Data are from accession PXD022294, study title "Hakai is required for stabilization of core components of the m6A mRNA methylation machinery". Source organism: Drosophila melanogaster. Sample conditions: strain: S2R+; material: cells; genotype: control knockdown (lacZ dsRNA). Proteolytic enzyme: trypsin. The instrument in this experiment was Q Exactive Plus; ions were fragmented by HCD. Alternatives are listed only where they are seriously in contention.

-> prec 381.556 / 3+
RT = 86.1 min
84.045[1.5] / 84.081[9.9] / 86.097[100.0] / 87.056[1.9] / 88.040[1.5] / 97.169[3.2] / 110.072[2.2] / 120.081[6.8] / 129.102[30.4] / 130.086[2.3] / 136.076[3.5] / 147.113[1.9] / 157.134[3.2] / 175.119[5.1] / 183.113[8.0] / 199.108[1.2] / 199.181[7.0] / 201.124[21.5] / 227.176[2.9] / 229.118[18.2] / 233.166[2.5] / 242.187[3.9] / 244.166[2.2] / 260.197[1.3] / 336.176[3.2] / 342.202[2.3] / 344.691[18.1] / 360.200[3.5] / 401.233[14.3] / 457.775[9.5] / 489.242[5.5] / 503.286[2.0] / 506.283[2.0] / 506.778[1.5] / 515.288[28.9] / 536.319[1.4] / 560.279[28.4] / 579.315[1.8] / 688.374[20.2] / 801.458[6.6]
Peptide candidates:
#1 LDILKAENAR (secure)
Calculated mass: 1141.6455 Da; Intensity explained: 81%; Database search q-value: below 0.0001; Taxon: Drosophila melanogaster; Neutral mass: 1141.646 Da; Residues the ladder does not order: N8-A9
Fragment annotation: imm. E-18 = 84.045, imm. K-17 = 84.081, imm. L/I = 86.097, imm. N = 87.056, imm. D = 88.040, y1 = 175.119, IL-28 internal = 199.181, a2 = 201.124, IL internal = 227.176, b2 = 229.118, LK internal = 242.187, y6-17^2 = 336.176, b3 = 342.202, y6^2 = 344.691, y3 = 360.200, y7^2 = 401.233, y8^2 = 457.775, y4 = 489.242, y9-18^2 = 506.283, y9-17^2 = 506.778, y9^2 = 515.288, y5 = 560.279, y6 = 688.374, y7 = 801.458